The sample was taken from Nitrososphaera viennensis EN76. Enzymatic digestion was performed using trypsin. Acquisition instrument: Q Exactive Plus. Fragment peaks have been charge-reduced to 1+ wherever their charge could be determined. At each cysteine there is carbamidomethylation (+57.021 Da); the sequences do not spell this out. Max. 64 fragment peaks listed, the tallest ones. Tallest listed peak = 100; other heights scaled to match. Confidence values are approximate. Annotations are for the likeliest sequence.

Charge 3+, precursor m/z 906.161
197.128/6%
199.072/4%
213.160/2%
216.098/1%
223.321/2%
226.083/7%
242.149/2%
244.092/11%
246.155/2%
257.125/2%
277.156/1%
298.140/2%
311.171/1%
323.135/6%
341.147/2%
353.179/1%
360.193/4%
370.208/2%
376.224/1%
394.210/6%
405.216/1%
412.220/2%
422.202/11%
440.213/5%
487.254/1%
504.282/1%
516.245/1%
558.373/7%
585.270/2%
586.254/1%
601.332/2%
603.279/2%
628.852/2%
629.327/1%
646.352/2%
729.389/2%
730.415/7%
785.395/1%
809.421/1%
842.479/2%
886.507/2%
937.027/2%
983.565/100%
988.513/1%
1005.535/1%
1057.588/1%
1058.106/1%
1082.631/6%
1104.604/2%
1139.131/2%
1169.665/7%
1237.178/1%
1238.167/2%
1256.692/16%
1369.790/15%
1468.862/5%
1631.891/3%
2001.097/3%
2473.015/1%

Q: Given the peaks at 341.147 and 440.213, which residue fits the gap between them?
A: Peak-to-peak difference 99.066; matches valine (V), residue mass 99.068.

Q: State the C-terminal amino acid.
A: R, arginine.

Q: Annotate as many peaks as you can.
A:
y10	983.565
y13	1256.692
y14	1369.790
b4-H2O	422.202
b2	244.092
y12	1169.665
b2-H2O	226.083
y5	558.373
y7	730.415
b3-H2O	323.135
internal PV	197.128
y11	1082.631
b4	440.213
y15	1468.862
internal PVY	360.193
y19	2001.097
y16	1631.891
internal LQQ	370.208
y21++	1139.131
b5-H2O	585.270
internal PVYLQ	601.332
a4	412.220
y9	886.507
internal QQ	257.125
y2	246.155
b5	603.279
y13++	628.852
internal PVYLQQ	729.389
b3	341.147
internal VL	213.160
y18++	937.027
internal LQ	242.149
internal YLQ	405.216
internal VYLQ	504.282
y20++	1057.588
internal NPV	311.171
b5-NH3	586.254
internal VYL	376.224
y23++	1237.178
a2	216.098
internal YL	277.156

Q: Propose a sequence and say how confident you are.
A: ENPVYLQQLYVLSSVPGVGDKLAAR [0.99]